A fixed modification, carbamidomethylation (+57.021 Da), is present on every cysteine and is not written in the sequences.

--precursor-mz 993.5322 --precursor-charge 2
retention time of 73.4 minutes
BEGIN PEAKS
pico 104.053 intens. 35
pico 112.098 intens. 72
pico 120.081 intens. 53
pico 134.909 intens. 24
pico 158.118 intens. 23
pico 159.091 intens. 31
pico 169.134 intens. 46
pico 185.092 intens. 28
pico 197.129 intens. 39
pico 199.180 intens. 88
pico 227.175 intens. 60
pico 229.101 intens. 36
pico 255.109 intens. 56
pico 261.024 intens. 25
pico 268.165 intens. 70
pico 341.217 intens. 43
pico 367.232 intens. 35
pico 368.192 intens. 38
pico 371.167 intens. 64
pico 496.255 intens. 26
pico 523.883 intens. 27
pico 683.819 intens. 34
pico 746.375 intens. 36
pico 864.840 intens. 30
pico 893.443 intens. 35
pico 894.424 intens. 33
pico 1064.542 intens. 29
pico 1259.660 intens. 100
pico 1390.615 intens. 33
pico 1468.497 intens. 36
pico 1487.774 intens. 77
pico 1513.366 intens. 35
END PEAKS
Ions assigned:
Imm-M	104.05
Imm-F	120.08
Imm-W	159.09
a2	199.18
b2	227.18
internal PVA	268.17
b3	341.22
internal PVAV	367.23
internal PMPVA	496.26
y7	746.38
y8	893.44
y12	1259.66
y14	1487.77
Possible identities:
1) LLNASPMPVAVFALDGGWK (good)
Modifications: none; Explained intensity: 49%; Cleavages seen: 6 of 18; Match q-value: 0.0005; From protein: Acyltransferase (TPE_1689, S6A478); Residues the ladder does not order: A4-S5, P6-M7, P8-V11, A13-K19

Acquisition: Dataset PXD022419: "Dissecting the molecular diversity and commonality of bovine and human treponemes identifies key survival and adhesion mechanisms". Sample details: organism: Treponema pedis; material: cell pellet. The proteins had been digested by trypsin. The experiment used Q Exactive as its mass spectrometer.